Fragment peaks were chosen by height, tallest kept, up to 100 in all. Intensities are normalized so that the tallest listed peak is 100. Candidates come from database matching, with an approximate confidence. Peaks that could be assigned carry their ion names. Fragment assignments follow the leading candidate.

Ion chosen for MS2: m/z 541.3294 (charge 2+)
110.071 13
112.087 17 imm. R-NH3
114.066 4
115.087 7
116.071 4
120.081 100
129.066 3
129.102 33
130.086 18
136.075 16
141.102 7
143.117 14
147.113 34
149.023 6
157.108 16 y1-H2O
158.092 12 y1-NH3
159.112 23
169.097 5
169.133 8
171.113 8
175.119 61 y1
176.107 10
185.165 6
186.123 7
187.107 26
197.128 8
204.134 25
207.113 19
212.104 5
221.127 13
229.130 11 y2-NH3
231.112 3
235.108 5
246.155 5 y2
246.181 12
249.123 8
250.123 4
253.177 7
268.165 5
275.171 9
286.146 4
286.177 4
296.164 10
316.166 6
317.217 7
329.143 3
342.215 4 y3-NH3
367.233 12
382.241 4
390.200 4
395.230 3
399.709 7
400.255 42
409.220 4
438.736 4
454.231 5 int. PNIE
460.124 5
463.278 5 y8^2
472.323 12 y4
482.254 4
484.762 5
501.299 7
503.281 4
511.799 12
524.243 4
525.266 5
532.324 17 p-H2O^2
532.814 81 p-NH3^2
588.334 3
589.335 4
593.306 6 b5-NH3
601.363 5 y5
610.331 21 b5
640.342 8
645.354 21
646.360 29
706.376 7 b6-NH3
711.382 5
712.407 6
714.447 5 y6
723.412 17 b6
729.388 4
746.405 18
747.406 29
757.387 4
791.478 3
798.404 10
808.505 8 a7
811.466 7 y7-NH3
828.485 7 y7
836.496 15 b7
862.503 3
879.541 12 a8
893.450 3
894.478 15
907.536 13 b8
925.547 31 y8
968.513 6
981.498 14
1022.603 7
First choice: RPNIEIIAR
Chance of being right: 0.99
PTMs: none
Chemical formula: C47H84N16O13
Precursor error: +3.6 ppm
Explained intensity: 33%
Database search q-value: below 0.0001
Observed mass: 1080.644 Da

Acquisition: Proteins were cut into peptides with trypsin. Instrument: Q Exactive, HCD.